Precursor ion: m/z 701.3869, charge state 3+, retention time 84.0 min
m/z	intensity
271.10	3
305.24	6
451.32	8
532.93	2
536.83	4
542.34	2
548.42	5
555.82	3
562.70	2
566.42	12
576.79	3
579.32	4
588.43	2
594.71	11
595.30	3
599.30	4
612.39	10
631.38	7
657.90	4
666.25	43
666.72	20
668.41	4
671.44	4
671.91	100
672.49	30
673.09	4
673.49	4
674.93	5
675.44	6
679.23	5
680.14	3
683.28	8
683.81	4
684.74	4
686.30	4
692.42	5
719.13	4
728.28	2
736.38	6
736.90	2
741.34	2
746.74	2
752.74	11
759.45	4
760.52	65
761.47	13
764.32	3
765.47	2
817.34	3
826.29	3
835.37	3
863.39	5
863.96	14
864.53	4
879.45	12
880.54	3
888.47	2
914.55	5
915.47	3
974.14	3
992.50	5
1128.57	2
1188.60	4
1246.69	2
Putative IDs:
  (tmtpro)-LGGVEPGPVIDPYTIDR (confidence 0.90)
Elemental formula: C89[13C]7H153N21[15N]2O29
Precursor error: +0.4 ppm
Backbone bonds with an ion: 5 of 16
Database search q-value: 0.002
Protein match: Putative DNA polymerase III epsilon subunit (KY5_6315, A0A291QIQ6)
Protein's organism: Streptomyces formicae
Observed mass: 2101.139 Da
Order taken from the database: L1-V4, P6-G7, P8-V9, D11-R17
Explained peaks:
y7: 879.45
y8: 992.50
y10: 1188.60
y10^2: 594.71
y12^2: 671.91
y13^2: 736.38
b4: 631.38
b5: 760.52
b7: 914.55
b9^2: 555.82
b10^2: 612.39
b5 13C: 761.47
y7 13C: 880.54
b7 13C: 915.47

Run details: The sample was sourced from Streptomyces formicae. Recorded for this sample: material: whole-cell biomass; medium: SFM agar; time: 5 days growth. Enzymatic digestion was performed using trypsin. Measured on Orbitrap Eclipse (CID). Fragment tolerance: 0.5 m/z.